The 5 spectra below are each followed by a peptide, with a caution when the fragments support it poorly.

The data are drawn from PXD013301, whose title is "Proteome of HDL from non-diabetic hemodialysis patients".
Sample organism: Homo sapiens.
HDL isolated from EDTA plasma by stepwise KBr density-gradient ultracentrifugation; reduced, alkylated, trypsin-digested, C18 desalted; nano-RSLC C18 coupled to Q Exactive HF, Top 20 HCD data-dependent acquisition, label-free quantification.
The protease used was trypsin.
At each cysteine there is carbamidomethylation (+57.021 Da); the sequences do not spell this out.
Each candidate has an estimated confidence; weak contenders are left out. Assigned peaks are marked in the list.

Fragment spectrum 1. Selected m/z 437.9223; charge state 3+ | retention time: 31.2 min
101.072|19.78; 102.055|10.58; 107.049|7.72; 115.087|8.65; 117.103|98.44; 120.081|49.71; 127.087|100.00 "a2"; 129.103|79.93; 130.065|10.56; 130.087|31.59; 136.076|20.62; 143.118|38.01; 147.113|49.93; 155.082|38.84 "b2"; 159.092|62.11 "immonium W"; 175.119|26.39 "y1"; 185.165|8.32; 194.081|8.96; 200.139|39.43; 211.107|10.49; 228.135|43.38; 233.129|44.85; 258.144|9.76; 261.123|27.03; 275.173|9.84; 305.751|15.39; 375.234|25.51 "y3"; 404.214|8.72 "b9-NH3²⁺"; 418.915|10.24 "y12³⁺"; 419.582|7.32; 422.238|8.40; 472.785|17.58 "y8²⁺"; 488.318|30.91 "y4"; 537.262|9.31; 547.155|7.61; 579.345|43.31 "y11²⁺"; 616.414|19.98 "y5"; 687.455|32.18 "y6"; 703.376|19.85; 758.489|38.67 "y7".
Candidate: GPGGVWAAKLISR - 0.99

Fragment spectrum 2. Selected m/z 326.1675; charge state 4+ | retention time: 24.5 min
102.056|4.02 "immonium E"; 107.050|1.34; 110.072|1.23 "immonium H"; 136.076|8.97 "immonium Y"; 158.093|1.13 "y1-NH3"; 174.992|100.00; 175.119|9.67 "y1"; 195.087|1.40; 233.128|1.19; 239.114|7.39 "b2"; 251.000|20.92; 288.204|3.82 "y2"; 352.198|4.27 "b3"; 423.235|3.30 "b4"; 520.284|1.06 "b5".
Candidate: THLAPYSDELR - 0.99

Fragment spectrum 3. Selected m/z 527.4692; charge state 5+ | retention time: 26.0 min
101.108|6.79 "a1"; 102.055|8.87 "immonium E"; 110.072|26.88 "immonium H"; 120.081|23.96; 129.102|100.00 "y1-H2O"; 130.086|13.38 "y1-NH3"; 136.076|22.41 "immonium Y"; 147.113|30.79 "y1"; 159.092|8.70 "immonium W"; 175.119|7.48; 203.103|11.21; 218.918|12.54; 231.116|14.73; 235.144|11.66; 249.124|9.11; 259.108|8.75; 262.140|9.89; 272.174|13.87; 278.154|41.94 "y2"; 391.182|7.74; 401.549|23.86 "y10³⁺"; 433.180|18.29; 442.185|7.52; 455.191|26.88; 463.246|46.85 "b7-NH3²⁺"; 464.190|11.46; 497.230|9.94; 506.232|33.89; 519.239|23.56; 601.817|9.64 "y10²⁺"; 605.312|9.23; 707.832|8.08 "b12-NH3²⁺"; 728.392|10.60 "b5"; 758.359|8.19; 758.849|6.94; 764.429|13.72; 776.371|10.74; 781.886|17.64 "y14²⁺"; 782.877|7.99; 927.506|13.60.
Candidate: KWIYHLTEGSTDLRTEGRPDMK - 0.60

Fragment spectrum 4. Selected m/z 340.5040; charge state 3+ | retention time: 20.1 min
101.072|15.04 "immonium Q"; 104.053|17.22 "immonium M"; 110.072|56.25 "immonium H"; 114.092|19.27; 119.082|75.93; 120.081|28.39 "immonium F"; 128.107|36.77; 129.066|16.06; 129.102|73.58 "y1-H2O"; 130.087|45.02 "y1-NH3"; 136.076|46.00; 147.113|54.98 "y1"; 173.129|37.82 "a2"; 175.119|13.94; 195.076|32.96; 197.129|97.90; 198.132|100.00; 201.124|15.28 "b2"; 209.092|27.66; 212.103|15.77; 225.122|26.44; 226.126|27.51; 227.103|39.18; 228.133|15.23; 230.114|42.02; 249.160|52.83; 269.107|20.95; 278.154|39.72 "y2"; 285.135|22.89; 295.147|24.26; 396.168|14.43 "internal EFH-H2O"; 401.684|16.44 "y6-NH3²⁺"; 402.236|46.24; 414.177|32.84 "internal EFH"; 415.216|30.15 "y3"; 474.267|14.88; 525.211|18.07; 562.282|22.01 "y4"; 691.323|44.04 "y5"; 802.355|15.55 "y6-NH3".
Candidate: VTQEFHMK - 0.99

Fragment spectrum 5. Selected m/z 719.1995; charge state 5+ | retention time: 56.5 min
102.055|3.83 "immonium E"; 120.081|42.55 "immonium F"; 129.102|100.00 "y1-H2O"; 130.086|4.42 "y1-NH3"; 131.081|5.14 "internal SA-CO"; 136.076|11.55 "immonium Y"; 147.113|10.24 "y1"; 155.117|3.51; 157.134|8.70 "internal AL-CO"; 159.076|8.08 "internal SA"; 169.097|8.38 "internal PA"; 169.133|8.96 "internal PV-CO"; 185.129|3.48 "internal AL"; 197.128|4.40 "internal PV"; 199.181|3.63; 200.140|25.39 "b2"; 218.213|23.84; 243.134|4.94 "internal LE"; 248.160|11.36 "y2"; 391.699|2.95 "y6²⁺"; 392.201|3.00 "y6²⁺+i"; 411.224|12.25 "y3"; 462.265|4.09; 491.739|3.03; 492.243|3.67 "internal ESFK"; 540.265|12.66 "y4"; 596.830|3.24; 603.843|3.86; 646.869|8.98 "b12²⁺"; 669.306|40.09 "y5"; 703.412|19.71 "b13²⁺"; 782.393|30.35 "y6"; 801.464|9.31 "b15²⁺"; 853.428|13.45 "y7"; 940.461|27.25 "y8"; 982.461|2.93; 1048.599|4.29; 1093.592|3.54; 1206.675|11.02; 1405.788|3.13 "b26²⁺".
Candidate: AKPALEDLRQGLLPVLESFKVSFLSALEEYTK - 0.90